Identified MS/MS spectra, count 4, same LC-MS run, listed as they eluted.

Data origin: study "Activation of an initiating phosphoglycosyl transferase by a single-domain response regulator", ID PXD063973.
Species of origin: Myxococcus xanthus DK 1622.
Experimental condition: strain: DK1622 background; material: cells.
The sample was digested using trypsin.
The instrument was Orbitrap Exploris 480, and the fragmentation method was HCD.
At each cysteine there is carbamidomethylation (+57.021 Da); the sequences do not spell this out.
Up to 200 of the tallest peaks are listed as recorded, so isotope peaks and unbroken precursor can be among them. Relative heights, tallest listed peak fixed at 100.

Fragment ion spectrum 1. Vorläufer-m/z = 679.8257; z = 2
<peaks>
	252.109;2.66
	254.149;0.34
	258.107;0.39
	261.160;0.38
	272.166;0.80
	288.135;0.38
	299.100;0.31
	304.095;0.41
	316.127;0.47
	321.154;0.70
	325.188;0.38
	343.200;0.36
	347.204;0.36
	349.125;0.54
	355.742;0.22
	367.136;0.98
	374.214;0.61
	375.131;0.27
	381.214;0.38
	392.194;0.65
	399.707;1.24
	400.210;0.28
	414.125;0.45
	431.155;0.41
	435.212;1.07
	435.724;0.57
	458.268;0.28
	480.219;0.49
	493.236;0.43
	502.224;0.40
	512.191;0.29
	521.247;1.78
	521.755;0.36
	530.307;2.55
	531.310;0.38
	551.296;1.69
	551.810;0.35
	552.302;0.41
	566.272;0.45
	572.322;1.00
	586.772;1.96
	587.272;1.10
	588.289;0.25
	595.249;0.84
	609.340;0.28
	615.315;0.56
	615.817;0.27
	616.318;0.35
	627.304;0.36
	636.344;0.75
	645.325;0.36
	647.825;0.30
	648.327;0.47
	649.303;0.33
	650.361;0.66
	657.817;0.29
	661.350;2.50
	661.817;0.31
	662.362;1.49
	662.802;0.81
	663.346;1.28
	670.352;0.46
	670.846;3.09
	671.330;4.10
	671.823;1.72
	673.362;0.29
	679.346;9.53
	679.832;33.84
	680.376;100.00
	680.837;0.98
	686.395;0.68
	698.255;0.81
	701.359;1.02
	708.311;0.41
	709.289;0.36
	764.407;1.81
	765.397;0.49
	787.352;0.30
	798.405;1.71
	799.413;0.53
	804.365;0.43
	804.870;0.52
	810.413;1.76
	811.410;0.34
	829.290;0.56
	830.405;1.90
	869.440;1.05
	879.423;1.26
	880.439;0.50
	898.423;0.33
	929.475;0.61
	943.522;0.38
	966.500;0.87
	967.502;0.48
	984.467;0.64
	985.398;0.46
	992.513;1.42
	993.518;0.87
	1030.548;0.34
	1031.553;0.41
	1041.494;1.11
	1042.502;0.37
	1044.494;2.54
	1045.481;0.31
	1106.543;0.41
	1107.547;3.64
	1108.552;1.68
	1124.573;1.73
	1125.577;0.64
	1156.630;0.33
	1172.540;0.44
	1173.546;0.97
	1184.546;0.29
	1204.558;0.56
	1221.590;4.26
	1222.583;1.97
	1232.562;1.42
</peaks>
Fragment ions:
347.204: y3 +TAR
551.296: y5 +GF
650.361: y6 +V
764.407: y7 +N
879.423: y8 +D
992.513: y9 +L
1107.547: y10 +D
1221.590: y11 +N
252.109: b2 +HN
367.136: b3 +D
480.219: b4 +L
595.249: b5 +D
709.289: b6 +N
1184.546: b11
1204.558: y11-NH3
349.125: b3-H2O
552.302: y5 iso1
993.518: y9 iso1
1108.552: y10 iso1
1222.583: y11 iso1
Candidates, best first:
  HNDLDNVGFTAR, 0.99
Formula: C57H87N19O20 | Precursor mass error: -0.5 ppm | Matched intensity: 11% | Residues the ladder does not order: G8-F9, T10-A11

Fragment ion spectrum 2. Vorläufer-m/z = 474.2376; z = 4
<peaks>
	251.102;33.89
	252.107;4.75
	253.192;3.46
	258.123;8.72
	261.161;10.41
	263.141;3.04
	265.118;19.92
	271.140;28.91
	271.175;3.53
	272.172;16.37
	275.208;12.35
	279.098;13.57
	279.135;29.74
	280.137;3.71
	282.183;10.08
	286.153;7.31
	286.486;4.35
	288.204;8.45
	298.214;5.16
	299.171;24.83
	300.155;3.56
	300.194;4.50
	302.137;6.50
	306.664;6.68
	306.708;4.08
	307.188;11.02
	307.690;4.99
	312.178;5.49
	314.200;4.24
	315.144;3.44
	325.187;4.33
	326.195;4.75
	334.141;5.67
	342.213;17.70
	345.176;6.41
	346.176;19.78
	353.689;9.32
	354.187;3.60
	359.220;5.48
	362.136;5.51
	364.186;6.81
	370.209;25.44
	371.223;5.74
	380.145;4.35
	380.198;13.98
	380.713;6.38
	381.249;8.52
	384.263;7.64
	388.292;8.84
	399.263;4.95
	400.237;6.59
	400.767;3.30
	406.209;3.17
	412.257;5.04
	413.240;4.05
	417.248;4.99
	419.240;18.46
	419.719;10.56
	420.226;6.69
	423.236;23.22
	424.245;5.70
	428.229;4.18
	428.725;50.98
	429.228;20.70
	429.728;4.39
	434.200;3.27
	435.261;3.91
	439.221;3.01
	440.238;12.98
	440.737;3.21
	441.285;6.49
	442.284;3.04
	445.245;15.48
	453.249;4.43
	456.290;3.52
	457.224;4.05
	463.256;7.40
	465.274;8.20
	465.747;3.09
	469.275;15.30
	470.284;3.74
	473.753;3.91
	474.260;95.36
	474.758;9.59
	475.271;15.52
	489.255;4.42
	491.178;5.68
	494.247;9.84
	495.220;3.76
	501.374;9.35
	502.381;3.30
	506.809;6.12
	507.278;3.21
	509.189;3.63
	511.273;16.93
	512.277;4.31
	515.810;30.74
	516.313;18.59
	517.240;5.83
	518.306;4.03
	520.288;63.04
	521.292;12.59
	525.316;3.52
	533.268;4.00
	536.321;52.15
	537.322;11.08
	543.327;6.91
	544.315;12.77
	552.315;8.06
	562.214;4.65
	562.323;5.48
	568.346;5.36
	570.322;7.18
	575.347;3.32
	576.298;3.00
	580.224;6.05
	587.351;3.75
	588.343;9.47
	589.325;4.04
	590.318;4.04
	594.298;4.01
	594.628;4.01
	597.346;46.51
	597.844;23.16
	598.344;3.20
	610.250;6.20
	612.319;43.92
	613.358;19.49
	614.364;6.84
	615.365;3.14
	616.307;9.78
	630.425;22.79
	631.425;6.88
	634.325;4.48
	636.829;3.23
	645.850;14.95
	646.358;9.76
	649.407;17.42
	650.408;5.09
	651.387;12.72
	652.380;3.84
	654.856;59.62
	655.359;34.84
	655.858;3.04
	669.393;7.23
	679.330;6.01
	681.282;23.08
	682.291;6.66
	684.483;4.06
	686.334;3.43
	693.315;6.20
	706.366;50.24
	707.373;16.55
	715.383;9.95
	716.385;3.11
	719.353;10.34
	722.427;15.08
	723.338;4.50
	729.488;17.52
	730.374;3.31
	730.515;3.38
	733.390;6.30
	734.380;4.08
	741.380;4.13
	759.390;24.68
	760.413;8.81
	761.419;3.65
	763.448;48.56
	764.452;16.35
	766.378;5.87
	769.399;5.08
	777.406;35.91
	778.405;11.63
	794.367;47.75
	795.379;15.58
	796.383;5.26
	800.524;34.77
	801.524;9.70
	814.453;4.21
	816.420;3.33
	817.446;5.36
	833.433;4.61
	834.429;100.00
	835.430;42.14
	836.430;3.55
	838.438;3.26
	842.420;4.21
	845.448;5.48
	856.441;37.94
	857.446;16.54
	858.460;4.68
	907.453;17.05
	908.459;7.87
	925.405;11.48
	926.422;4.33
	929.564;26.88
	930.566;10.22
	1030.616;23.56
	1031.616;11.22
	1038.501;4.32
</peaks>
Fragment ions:
312.178: y2 +HR
440.238: y3 +Q
511.273: y4 +A
612.319: y5 +T
306.664: y5^2
759.390: y6 +F
380.198: y6^2
856.441: y7 +P
428.725: y7^2
286.153: y7^3
494.247: y8^2 +M
495.220: b4
794.367: b7 +LDA
907.453: b8 +L
1038.501: b9 +M
741.380: y6-H2O
838.438: y7-H2O
419.719: y7-H2O^2
766.378: a7
286.486: y7^3 iso1
429.228: y7^2 iso1
429.728: y7^2 iso2
512.277: y4 iso1
857.446: y7 iso1
908.459: b8 iso1
Candidates, best first:
  IDEHLDALMPFTAQHR, 0.99
Formula: C83H128N24O25S | Precursor mass error: +0.5 ppm | Matched intensity: 16% | Residues the ladder does not order: I1-H4, L5-A7, H15-R16
Further peaks fit a co-eluting peptide: IGAWTFPR (2+, m/z 474.26): y2 272.172, y3 419.240, b4 428.229, y4 520.288, y5 706.366, y6 777.406, y7 834.429

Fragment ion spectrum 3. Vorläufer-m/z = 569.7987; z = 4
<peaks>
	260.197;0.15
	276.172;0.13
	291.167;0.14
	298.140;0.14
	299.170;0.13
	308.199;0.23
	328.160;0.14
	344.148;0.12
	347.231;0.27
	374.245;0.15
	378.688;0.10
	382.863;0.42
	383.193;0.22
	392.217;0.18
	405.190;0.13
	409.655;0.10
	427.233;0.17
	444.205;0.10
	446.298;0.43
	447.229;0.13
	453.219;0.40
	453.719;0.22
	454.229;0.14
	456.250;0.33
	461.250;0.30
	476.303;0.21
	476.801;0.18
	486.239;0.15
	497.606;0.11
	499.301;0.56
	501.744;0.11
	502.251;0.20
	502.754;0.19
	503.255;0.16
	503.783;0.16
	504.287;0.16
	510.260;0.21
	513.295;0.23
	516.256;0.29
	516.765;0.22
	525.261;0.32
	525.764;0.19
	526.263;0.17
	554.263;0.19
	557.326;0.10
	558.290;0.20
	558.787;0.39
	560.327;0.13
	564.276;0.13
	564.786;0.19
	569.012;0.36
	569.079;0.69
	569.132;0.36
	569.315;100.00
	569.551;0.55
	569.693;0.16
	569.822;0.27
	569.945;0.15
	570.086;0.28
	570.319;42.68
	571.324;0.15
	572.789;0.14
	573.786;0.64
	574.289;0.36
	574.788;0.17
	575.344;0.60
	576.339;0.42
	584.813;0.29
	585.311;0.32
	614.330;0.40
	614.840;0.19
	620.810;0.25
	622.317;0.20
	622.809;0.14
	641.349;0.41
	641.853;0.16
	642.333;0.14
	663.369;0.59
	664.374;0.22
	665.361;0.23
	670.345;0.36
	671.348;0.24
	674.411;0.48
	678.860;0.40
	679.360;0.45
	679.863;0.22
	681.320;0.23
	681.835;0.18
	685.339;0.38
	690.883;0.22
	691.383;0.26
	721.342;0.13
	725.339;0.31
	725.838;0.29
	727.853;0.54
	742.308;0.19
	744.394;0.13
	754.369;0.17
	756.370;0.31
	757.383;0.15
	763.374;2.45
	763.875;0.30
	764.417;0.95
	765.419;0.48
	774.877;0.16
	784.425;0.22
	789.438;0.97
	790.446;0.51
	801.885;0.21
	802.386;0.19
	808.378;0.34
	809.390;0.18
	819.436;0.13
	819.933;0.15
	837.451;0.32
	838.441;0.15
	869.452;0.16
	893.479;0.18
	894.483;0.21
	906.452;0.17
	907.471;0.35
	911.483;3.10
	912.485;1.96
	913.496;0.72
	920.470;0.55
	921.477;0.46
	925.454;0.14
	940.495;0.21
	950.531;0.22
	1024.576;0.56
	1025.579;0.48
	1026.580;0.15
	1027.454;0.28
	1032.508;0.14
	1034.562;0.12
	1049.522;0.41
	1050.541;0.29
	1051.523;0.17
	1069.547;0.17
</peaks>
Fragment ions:
260.197: y2 +LK
347.231: y3 +S
446.298: y4 +V
575.344: y5 +E
674.411: y6 +V
789.438: y7 +D
920.470: y8 +M
614.330: y11^2 +PPL
1049.522: b10
525.261: b10^2
573.786: b11^2 +P
382.863: b11^3
622.317: b12^2 +P
678.860: b13^2 +L
801.885: b15^2 +MD
557.326: y5-H2O
516.256: b10-H2O^2
564.786: b11-H2O^2
308.199: int PPL
344.148: int DVE
554.263: int PPLMD
721.342: int PSHYHV
383.193: b11^3 iso1
525.764: b10^2 iso1
526.263: b10^2 iso2
574.289: b11^2 iso1
574.788: b11^2 iso2
679.360: b13^2 iso1
679.863: b13^2 iso2
790.446: y7 iso1
802.386: b15^2 iso1
921.477: y8 iso1
Candidates, best first:
  AAVPSHYHVSPPLMDVEVSLK, 0.99
Formula: C103H162N26O30S | Precursor mass error: -0.6 ppm | Matched intensity: 6% | Residues the ladder does not order: A1-S10, L20-K21
Further peaks fit a co-eluting peptide: AGAQVIVEALAAQSHSR (3+, m/z 569.98): b5 427.233, y6 685.339, y9 940.495, y10 1069.547

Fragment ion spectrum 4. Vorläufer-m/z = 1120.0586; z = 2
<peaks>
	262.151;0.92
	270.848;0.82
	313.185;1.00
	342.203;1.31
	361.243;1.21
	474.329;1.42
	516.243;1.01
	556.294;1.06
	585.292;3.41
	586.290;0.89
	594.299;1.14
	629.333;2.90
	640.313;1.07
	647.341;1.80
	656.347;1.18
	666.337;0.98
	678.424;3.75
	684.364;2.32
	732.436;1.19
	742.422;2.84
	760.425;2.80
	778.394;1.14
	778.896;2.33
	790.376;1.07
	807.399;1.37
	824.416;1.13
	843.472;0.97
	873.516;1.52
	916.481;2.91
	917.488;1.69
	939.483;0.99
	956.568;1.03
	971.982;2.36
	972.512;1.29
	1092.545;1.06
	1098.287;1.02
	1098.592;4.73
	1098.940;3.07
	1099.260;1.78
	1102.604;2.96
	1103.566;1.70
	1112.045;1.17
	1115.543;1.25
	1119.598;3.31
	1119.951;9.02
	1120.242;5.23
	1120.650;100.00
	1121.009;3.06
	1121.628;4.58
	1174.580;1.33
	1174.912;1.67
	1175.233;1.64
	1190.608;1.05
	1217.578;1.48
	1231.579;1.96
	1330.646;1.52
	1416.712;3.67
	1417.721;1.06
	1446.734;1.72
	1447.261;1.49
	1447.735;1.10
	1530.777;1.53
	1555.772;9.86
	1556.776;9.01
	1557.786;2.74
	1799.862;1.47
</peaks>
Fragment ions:
916.481: y8
1231.579: y11 +EAD
1330.646: y12 +V
1555.772: y14 +PQ
778.394: y14^2
342.203: b3 +LVE
556.294: b5 +VD
684.364: b7 +GA
666.337: b7-H2O
1190.608: b12-H2O
917.488: y8 iso1
1556.776: y14 iso1
1557.786: y14 iso2
Candidates, best first:
  LVEVDGAPQVEADPVAEMLEK, 0.90
Formula: C97H159N23O35S | Precursor mass error: -2.8 ppm | Matched intensity: 15% | Residues the ladder does not order: L1-E3, V4-D5, G6-A7, P8-Q9, E11-D13, P14-K21